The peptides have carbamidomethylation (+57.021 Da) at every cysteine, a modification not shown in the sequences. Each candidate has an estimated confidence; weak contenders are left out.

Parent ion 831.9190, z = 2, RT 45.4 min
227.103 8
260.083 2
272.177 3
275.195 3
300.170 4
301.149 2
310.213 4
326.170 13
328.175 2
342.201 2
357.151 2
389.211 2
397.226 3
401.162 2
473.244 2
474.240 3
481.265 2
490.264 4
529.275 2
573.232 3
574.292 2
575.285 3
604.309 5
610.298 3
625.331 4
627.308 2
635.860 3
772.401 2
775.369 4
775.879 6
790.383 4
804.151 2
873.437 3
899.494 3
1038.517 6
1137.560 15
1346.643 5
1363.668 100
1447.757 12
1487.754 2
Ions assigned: 227.103 [PE internal], 272.177 [a2], 300.170 [b2], 326.170 [PEV internal], 389.211 [y3], 397.226 [b3], 473.244 [y4-NH3], 490.264 [y4], 604.309 [y5], 625.331 [b5], 772.401 [b6], 775.369 [y12++], 790.383 [y6], 873.437 [b7], 1038.517 [y8], 1137.560 [y9], 1346.643 [y11-NH3], 1363.668 [y11]
Ranking:
1. IWPEVFTWNTDVR (prob. 99%)
Molecular formula: C79H111N19O21
Theoretical neutral mass: 1661.8202 Da
Precursor mass error: +2.0 ppm
Cleavages seen: 10 of 12
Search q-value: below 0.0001
Species: Caulobacter vibrioides
Order not fixed by the main ion series: D11-R13

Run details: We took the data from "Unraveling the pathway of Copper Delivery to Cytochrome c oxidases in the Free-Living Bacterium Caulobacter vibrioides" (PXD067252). The sample was obtained from Caulobacter vibrioides NA1000. Digestion was done with trypsin. Data acquired on timsTOF Pro.